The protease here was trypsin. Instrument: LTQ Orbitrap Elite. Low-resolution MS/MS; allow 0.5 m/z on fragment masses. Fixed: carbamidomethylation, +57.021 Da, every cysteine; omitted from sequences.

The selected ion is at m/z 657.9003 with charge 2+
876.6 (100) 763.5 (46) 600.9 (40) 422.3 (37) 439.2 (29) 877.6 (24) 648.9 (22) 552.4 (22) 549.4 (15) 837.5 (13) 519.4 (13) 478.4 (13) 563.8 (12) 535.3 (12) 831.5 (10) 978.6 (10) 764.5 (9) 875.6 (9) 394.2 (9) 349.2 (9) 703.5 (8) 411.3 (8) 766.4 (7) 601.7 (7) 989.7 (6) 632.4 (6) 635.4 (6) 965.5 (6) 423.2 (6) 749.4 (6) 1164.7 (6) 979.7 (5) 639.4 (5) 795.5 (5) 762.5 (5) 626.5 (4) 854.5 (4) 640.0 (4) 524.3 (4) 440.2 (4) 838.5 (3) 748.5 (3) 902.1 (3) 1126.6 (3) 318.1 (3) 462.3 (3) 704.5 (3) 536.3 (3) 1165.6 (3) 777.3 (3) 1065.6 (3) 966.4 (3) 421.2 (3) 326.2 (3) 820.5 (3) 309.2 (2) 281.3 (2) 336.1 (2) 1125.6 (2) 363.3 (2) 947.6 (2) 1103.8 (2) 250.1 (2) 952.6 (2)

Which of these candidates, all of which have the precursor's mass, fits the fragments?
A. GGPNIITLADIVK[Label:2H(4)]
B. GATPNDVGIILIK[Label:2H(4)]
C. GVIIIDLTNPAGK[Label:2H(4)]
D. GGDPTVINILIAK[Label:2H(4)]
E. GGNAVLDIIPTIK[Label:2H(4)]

Option: A; peptide: GGPNIITLADIVK[Label:2H(4)].

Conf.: 99%
Ion assignments: 250.1 is y2 | 309.2 is b4-NH3 | 326.2 is b4 | 363.3 is y3 | 411.3 is a5 | 421.2 is b5-H2O | 422.3 is b5-NH3 | 423.2 is b5-NH3 isotope | 439.2 is b5 | 440.2 is b5 isotope | 478.4 is y4 | 524.3 is a6 | 535.3 is b6-NH3 | 536.3 is b6-NH3 isotope | 549.4 is y5 | 552.4 is b6 | 600.9 is y11++ | 635.4 is b7-H2O | 648.9 is p-H2O++ | 748.5 is b8-H2O | 749.4 is b8-NH3 | 763.5 is y7 | 764.5 is y7 isotope | 766.4 is b8 | 820.5 is b9-NH3 | 837.5 is b9 | 838.5 is b9 isotope | 876.6 is y8 | 877.6 is y8 isotope | 952.6 is b10 | 989.7 is y9 | 1065.6 is b11 | 1164.7 is b12 | 1165.6 is b12 isotope